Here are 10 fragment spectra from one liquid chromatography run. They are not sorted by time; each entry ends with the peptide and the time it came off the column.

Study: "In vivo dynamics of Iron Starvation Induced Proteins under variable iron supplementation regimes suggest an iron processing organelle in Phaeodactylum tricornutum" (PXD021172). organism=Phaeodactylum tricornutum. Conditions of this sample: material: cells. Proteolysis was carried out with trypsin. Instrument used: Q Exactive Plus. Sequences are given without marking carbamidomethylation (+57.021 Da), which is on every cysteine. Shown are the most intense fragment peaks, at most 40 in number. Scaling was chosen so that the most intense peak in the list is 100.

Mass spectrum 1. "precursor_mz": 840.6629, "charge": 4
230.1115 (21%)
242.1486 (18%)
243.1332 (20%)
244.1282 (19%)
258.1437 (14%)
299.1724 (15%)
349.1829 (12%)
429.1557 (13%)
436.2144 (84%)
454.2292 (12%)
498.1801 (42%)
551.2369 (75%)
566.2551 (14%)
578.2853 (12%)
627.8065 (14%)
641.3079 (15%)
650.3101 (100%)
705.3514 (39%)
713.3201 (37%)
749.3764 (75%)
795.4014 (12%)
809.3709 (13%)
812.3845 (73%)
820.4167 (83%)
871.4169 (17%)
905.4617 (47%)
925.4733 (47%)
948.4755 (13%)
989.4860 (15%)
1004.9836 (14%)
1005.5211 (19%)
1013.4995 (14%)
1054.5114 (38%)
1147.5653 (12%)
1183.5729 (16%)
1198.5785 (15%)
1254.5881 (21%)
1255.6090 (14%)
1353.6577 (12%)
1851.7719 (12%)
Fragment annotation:
y3: 349.1829
y4: 436.2144
y5: 551.2369
y6: 650.3101
y7: 749.3764
y8: 820.4167
y9: 948.4755
y28+++: 1013.4995
b5: 566.2551
b6: 713.3201
b7: 812.3845
b8: 925.4733
b9: 1054.5114
b10: 1183.5729
b11: 1254.5881
b11++: 627.8065
b8-H2O++: 454.2292
int(TQ): 230.1115
int(IE): 243.1332
int(QAV): 299.1724
Peptide: AIHDEFVIEEALMTTVHAMTATQAVVDSSSR 0.99
RT (min): 86.5

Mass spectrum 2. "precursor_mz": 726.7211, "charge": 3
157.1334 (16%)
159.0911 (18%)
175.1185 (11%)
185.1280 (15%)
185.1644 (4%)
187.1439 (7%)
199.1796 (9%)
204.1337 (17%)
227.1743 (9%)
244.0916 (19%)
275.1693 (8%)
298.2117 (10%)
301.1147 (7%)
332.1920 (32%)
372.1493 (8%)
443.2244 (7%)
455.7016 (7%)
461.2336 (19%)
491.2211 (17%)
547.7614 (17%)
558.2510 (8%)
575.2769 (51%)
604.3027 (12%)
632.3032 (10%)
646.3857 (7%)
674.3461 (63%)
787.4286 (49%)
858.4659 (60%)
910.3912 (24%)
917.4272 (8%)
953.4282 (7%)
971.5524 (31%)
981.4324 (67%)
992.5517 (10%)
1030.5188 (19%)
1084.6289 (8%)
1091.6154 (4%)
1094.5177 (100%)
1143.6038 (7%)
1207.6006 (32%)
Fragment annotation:
y2: 204.1337
y3: 275.1693
y4: 332.1920
y5: 461.2336
y6: 575.2769
y7: 674.3461
y8: 787.4286
y9: 858.4659
y10: 971.5524
y11: 1084.6289
b6: 632.3032
b8: 910.3912
b8++: 455.7016
b9: 981.4324
b9++: 491.2211
b10: 1094.5177
b10++: 547.7614
b11: 1207.6006
b11++: 604.3027
y5-H2O: 443.2244
y6-NH3: 558.2510
b10-CH4SO: 1030.5188
b11-CH4SO: 1143.6038
int(AL-CO): 157.1334
int(AL): 185.1280
int(LI-CO): 199.1796
int(LI): 227.1743
int(NE): 244.0916
int(ALI): 298.2117
int(NEG): 301.1147
int(NEGA): 372.1493
Peptide: KGLM(+15.99)DAYDALILAIVNEGAGK 0.99
RT (min): 84.4

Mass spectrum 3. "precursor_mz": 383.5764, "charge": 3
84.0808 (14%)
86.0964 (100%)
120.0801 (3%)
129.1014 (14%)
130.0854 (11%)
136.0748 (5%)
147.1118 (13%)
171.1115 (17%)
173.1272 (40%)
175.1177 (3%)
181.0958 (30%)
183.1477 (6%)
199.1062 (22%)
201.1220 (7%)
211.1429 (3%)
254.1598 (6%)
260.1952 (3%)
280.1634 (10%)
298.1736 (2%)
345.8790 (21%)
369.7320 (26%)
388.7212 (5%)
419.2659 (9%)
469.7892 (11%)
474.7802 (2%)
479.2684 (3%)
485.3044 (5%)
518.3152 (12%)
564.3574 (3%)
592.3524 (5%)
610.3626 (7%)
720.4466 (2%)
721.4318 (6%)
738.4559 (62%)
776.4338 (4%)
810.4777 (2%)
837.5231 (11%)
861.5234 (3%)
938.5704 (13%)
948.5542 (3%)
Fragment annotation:
y1: 147.1118
y2: 260.1952
y4: 485.3044
y6: 738.4559
y6++: 369.7320
y7: 837.5231
y7++: 419.2659
y8: 938.5704
y8++: 469.7892
y9++: 518.3152
y9+++: 345.8790
b2: 211.1429
y1-H2O: 129.1014
y1-NH3: 130.0854
y6-NH3: 721.4318
a2: 183.1477
int(PT-CO): 171.1115
int(TV-CO): 173.1272
int(PT-H2O): 181.0958
int(PT): 199.1062
int(TV): 201.1220
int(PR): 254.1598
int(PTV-H2O): 280.1634
int(PTV): 298.1736
int(PRPQ): 479.2684
int(PRPQL): 592.3524
imm(K-NH3): 84.0808
imm(L/I): 86.0964
Peptide: LPTVPRPQLK 0.99
RT (min): 31.3

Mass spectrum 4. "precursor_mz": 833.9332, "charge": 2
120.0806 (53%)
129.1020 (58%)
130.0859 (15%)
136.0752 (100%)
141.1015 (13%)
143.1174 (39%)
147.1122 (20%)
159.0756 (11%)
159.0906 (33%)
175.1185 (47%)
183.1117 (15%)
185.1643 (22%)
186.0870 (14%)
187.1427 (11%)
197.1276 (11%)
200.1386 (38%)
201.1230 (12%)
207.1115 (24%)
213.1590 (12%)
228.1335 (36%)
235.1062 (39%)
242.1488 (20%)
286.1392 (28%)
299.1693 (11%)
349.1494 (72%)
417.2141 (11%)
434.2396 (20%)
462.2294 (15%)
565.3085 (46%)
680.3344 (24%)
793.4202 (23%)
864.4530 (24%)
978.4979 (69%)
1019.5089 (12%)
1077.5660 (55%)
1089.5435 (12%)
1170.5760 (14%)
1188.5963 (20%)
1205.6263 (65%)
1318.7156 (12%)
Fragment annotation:
y1: 175.1185
y4: 565.3085
y5: 680.3344
y6: 793.4202
y7: 864.4530
y8: 978.4979
y9: 1077.5660
y10: 1205.6263
y11: 1318.7156
b2: 235.1062
b3: 349.1494
b4: 462.2294
y10-NH3: 1188.5963
a2: 207.1115
a4: 434.2396
int(AN): 186.0870
int(NI-CO): 200.1386
int(NI): 228.1335
int(IQ): 242.1488
int(ANI): 299.1693
imm(Y): 136.0752
Peptide: YANIQVNAIDYNIR 0.99
RT (min): 51.7

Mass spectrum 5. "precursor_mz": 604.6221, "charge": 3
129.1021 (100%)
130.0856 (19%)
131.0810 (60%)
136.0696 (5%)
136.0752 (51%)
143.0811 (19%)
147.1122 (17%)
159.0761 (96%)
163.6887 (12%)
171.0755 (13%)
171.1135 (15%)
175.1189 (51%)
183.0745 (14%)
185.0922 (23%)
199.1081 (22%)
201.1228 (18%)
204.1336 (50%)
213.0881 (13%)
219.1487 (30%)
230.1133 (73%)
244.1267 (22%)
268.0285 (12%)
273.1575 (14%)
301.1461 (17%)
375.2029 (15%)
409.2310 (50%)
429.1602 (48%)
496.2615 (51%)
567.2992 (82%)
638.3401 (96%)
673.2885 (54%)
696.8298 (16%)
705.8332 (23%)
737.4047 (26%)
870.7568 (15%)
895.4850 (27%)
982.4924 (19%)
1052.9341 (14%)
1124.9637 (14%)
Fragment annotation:
y1: 175.1189
y3: 409.2310
y4: 496.2615
y5: 567.2992
y6: 638.3401
y7: 737.4047
y14++: 705.8332
b2: 159.0761
b3: 230.1133
y14-H2O++: 696.8298
a2: 131.0810
int(AA): 143.0811
int(VA): 171.1135
int(SP): 185.0922
int(TP): 199.1081
int(TV): 201.1228
int(AAT): 244.1267
int(PTDD): 429.1602
Peptide: SAAATPTDDSGTVAASPHR 0.99
RT (min): 16.2

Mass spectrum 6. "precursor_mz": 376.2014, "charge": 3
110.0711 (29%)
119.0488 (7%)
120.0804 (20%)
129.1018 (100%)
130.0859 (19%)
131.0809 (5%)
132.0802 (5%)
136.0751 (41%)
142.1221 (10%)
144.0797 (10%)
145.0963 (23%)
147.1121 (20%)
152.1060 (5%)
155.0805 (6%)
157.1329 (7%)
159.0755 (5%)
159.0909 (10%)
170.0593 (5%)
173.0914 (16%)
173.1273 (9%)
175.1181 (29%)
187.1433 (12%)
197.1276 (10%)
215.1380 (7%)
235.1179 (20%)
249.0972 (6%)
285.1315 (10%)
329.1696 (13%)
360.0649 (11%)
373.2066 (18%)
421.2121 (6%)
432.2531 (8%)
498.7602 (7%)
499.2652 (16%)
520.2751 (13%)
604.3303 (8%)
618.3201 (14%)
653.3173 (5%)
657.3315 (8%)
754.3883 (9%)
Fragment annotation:
y1: 147.1121
y4: 520.2751
y5: 657.3315
y5++: 329.1696
y7++: 421.2121
b2: 215.1380
b4: 373.2066
b7: 754.3883
y1-H2O: 129.1018
y1-NH3: 130.0859
b2-H2O: 197.1276
a2: 187.1433
imm(H): 110.0711
imm(F): 120.0804
Peptide: LTASPHFPEK 0.99
RT (min): 21.6

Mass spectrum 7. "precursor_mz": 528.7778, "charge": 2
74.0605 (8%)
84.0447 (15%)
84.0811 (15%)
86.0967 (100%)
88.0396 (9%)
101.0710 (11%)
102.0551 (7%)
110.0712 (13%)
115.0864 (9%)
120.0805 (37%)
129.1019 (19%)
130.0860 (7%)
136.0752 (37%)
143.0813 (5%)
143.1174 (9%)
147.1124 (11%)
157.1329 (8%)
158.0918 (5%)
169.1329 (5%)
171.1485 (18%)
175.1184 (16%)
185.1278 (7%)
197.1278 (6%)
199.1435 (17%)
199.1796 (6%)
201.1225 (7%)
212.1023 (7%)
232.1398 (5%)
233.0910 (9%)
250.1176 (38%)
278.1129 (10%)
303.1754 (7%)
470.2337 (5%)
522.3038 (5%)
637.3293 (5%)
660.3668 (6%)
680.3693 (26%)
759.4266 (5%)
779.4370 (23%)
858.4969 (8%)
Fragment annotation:
y1: 175.1184
y4: 522.3038
y6: 680.3693
y7: 779.4370
b2: 278.1129
y1-NH3: 158.0918
y5-H2O++: 303.1754
a2: 250.1176
imm(T): 74.0605
imm(L/I): 86.0967
imm(F): 120.0805
imm(Y): 136.0752
Peptide: NYVGTLFSR 0.99
RT (min): 45.4

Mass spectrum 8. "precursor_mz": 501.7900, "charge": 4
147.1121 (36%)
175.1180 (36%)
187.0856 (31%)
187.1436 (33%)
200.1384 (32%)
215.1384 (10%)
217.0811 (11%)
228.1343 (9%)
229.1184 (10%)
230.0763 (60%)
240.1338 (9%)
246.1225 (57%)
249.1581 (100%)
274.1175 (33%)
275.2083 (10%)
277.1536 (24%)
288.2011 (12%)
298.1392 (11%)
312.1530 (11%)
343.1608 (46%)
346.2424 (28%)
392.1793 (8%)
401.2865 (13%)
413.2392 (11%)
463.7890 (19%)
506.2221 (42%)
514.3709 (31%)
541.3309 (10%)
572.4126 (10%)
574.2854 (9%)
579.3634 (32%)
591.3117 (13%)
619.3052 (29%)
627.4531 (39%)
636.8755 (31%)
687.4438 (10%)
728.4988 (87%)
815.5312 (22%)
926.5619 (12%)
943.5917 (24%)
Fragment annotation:
y1: 147.1121
y2: 275.2083
y3: 346.2424
y5: 572.4126
y6: 687.4438
y7: 815.5312
y8: 943.5917
y10++: 579.3634
y11++: 636.8755
b2: 277.1536
b3: 392.1793
b4: 506.2221
b5: 619.3052
y8-NH3: 926.5619
y8-NH3++: 463.7890
a2: 249.1581
a5: 591.3117
int(TI-CO): 187.1436
int(AK): 200.1384
int(TI): 215.1384
int(DT): 217.0811
int(NL): 228.1343
int(ID): 229.1184
int(DN): 230.0763
int(IDN): 343.1608
int(DLLA): 413.2392
Peptide: YIDNLLDTIQKDLLAKK 0.99
RT (min): 68.7

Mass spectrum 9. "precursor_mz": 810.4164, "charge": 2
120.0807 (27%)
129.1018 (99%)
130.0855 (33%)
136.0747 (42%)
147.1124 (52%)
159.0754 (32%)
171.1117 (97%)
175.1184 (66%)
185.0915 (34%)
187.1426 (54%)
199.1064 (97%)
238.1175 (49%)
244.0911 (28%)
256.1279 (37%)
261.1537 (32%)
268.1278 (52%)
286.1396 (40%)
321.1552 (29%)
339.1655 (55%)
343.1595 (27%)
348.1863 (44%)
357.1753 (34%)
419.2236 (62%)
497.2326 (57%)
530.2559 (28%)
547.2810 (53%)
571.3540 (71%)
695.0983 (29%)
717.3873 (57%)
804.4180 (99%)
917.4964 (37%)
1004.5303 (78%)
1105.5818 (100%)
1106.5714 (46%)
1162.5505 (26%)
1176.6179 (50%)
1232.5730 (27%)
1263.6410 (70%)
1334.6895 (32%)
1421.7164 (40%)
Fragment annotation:
y1: 147.1124
y2: 261.1537
y3: 348.1863
y4: 419.2236
y5: 547.2810
y7: 717.3873
y8: 804.4180
y9: 917.4964
y10: 1004.5303
y11: 1105.5818
y12: 1176.6179
y13: 1263.6410
y14: 1334.6895
y15: 1421.7164
b2: 199.1064
b3: 286.1396
b4: 357.1753
y1-H2O: 129.1018
y1-NH3: 130.0855
y5-NH3: 530.2559
b3-H2O: 268.1278
b4-H2O: 339.1655
b6-H2O: 497.2326
a2: 171.1117
int(SA): 159.0754
int(PS): 185.0915
int(PSA-H2O): 238.1175
int(PSA): 256.1279
int(PSAS): 343.1595
Peptide: TPSASATSLSGIQASNK 0.99
RT (min): 29.6

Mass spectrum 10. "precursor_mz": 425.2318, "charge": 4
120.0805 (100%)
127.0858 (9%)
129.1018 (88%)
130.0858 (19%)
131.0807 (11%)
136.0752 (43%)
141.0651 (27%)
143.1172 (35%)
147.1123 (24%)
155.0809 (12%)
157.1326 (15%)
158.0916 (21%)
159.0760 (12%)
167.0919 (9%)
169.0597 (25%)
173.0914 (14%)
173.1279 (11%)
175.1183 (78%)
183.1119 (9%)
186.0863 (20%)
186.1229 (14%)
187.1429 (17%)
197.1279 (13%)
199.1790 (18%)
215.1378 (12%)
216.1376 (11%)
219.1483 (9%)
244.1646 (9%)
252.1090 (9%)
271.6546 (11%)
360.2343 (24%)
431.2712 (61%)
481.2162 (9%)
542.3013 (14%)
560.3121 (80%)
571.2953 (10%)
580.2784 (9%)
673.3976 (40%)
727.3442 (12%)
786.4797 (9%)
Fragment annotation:
y1: 175.1183
y3: 360.2343
y4: 431.2712
y4++: 216.1376
y5: 560.3121
y6: 673.3976
y7: 786.4797
b2: 186.0863
y5-H2O: 542.3013
y5-H2O++: 271.6546
b2-NH3: 169.0597
a2: 158.0916
int(GK): 186.1229
int(HN): 252.1090
int(HNTQ): 481.2162
imm(F): 120.0805
Peptide: ANFVHNTQLLEAGKR 0.99
RT (min): 25.3